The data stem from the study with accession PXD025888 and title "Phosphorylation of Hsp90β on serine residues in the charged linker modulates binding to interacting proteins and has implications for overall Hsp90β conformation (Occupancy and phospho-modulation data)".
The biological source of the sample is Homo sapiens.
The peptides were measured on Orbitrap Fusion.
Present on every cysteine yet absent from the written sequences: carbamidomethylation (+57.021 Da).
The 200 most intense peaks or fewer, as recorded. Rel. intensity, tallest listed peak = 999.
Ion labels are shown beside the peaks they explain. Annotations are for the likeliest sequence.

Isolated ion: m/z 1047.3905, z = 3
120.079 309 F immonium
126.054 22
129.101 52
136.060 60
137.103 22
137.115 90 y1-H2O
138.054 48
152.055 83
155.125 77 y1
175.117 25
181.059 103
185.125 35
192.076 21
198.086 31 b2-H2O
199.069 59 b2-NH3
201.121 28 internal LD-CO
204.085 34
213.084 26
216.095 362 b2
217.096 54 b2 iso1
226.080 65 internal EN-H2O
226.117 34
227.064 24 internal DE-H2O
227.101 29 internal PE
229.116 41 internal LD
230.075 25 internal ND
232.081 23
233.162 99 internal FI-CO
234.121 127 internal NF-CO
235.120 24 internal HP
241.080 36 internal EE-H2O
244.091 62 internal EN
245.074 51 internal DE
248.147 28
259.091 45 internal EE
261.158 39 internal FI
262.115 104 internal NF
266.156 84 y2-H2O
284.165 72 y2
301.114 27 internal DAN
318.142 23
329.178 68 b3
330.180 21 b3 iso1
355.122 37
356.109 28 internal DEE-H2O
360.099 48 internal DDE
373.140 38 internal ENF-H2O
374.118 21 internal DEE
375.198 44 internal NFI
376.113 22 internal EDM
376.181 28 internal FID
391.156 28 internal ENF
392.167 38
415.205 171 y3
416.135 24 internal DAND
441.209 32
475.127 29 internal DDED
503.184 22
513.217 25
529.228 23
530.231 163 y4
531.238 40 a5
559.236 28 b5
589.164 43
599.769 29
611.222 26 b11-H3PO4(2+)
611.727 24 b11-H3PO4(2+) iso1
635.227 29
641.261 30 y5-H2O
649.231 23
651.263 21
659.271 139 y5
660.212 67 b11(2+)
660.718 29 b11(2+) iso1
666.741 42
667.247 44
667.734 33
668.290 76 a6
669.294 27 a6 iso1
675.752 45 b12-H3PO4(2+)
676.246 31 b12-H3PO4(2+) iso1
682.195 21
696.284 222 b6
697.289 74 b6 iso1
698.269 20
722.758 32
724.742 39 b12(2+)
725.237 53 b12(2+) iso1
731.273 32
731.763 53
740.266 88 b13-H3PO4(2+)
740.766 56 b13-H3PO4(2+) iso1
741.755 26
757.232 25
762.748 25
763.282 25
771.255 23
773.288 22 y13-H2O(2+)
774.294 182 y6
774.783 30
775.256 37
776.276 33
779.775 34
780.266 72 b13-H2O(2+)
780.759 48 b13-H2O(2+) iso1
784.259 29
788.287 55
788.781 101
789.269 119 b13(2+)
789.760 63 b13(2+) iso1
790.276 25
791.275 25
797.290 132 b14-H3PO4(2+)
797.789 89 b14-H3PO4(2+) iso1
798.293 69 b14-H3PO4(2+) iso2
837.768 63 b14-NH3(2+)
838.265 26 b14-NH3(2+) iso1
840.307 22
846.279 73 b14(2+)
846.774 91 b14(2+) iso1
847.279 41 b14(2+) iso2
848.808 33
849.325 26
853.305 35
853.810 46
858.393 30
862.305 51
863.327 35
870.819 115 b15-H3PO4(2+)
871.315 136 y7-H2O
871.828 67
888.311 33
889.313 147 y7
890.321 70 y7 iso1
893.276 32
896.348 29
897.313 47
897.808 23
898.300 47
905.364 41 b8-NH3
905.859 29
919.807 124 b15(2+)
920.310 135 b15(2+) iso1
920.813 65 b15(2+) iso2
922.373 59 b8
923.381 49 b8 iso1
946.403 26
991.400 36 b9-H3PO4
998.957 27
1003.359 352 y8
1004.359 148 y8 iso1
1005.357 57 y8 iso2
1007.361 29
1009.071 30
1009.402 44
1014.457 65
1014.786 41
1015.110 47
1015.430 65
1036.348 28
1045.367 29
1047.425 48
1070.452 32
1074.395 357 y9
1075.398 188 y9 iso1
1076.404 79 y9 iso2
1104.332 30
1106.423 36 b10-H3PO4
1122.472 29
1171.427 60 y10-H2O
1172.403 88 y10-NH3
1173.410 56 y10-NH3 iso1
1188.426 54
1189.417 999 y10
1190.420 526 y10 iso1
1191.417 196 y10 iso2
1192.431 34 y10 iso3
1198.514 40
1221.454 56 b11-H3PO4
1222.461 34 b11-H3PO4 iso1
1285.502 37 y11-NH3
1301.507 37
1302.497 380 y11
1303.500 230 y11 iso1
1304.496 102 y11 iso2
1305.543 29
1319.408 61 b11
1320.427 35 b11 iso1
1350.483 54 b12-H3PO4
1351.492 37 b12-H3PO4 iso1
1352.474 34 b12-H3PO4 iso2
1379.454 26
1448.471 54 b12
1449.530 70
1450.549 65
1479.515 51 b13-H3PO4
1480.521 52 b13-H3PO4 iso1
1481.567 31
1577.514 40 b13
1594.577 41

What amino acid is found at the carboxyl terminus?
Residue: lysine (K).

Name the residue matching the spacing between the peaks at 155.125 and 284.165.
The residue mass of glutamate (E) is 129.043, which matches the gap of 129.040.

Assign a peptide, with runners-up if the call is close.
SQLDDHPES[+79.9663]DDEENFIDANDDEDMEK[+8.0142], confident, 99%

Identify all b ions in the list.
b2, b3, b5, b6, b8, b11, b12, b13, b14 and b15.

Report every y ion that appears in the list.
y1, y2, y3, y4, y5, y6, y7, y8, y9, y10 and y11.